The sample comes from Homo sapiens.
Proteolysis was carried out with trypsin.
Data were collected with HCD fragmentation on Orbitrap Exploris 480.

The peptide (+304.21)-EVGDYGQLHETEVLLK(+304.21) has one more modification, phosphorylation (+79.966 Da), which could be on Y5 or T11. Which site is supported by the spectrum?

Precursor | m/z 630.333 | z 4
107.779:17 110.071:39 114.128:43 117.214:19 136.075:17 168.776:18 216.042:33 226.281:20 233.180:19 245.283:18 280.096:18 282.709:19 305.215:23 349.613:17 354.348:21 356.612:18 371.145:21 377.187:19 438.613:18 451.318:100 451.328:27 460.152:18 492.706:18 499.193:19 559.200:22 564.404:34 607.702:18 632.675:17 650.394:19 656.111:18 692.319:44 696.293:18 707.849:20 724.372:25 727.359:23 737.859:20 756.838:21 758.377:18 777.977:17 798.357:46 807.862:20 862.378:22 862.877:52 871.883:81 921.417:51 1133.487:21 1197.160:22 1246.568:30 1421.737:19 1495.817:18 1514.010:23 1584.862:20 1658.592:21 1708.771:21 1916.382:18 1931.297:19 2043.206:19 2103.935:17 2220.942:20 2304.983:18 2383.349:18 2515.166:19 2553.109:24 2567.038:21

Fits Y5, not T11: b9^2+ at 692.319, b7 at 1133.487 and b8 at 1246.568. The modification is placed on Y5, which gives (+304.21)-EVGDY(+79.97)GQLHETEVLLK(+304.21).

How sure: high
Peak identities: y1 451.32; y2 564.40; y2^2+ 282.71; b7 1133.49; b8 1246.57; b9^2+ 692.32; b10^2+ 756.84; b12^2+ 871.88; b13^2+ 921.42; b11-H2O^2+ 798.36; b12-H2O^2+ 862.88; imm. H 110.07; imm. Y 136.08; imm. Y(ph) 216.04; whole tag 305.22